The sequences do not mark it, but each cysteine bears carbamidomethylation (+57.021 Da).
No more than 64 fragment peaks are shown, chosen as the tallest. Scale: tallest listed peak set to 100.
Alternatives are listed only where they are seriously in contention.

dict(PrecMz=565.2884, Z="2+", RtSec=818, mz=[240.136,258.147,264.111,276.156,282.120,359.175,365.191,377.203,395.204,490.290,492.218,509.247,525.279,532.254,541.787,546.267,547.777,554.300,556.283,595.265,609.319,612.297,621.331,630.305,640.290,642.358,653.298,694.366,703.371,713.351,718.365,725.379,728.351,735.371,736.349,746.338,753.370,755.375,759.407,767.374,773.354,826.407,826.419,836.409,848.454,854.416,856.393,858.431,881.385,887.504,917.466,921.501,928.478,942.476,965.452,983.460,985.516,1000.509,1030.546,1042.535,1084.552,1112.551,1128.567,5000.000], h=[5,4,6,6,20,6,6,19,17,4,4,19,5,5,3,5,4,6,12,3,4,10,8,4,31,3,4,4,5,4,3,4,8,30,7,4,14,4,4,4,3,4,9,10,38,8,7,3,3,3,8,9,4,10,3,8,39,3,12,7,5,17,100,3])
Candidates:
1. SGHLNMLTEK | 0.40
2. SGHLNLMTEK | 0.35
The order of two neighbouring residues is in doubt.
Measured neutral mass: 1128.562 Da
Fragment assignments (top candidate):
985.516,y8
848.454,y7
640.290,b6
735.371,y6
282.120,b3
377.203,y3
509.247,b5
395.204,b4
753.370,b7
556.283,prec-H2O++
836.409,b8-H2O
826.419,a8
621.331,y5
854.416,b8
983.460,b9
1042.535,y9
736.349,b7-NH3
264.111,b3-H2O
359.175,int(LNM)
276.156,y2
365.191,int(HLN)
492.218,b5-NH3
490.290,y4
258.147,y2-H2O
725.379,a7
965.452,b9-H2O

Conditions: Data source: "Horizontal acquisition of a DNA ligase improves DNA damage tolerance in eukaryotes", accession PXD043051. Material from Adineta vaga was analysed. Sample conditions: material: whole animal soluble protein extract. The digest was prepared with trypsin. Instrument | timsTOF Pro.